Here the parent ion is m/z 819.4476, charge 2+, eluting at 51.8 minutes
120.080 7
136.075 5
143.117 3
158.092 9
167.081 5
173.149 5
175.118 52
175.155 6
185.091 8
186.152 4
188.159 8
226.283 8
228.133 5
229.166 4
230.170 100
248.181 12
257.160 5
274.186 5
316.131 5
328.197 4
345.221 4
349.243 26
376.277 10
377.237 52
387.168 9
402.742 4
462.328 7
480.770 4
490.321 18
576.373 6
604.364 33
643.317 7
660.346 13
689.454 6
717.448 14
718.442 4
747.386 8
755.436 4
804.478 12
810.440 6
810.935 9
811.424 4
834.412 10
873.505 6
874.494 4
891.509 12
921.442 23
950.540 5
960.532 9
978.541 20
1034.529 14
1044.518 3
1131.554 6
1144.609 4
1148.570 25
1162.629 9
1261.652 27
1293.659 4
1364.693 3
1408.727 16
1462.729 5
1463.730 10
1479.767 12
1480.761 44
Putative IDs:
1. [TMT6plex]-FLNLSSSPSMAVR (0.99)
Modified residues: a TMT 6/10/11-plex tag on the N-terminus | Molecular formula: C69[13C]4H121N18[15N]O21S | Theoretical neutral mass: 1636.8810 Da | Precursor mass error: -0.2 ppm | Share of listed intensity explained: 76% | Backbone bonds with an ion: 11 of 12 | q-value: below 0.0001 | Measured neutral mass: 1636.881 Da
Identified fragments: 175.118 is y1, 274.186 is y2, 345.221 is y3, 660.346 is y6, 747.386 is y7, 834.412 is y8, 921.442 is y9, 1034.529 is y10, 1148.570 is y11, 1261.652 is y12, 377.237 is b1, 490.321 is b2, 604.364 is b3, 717.448 is b4, 804.478 is b5, 891.509 is b6, 978.541 is b7, 1162.629 is b9, 1293.659 is b10, 1364.693 is b11, 158.092 is y1-NH3, 257.160 is y2-NH3, 328.197 is y3-NH3, 643.317 is y6-NH3, 873.505 is b6-H2O, 874.494 is b6-NH3, 960.532 is b7-H2O, 1144.609 is b9-H2O, 349.243 is a1, 462.328 is a2, 576.373 is a3, 689.454 is a4, 810.440 is precursor-H2O^2, 810.935 is precursor-NH3^2, 167.081 is SP-H2O internal, 185.091 is SP internal, 228.133 is LN internal, 316.131 is PSM internal, 387.168 is PSMA internal, 120.080 is Imm-F, 230.170 is cleaved tag

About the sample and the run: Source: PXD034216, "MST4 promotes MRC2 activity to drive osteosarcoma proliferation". The specimen is from Homo sapiens. The sample: strain: SaOS-2; material: osteosarcoma cells; tmt mix: MST4 overexpression and empty vector control, three replicates each. Cleavage enzyme: trypsin. Which instrument and fragmentation? Orbitrap Fusion and HCD.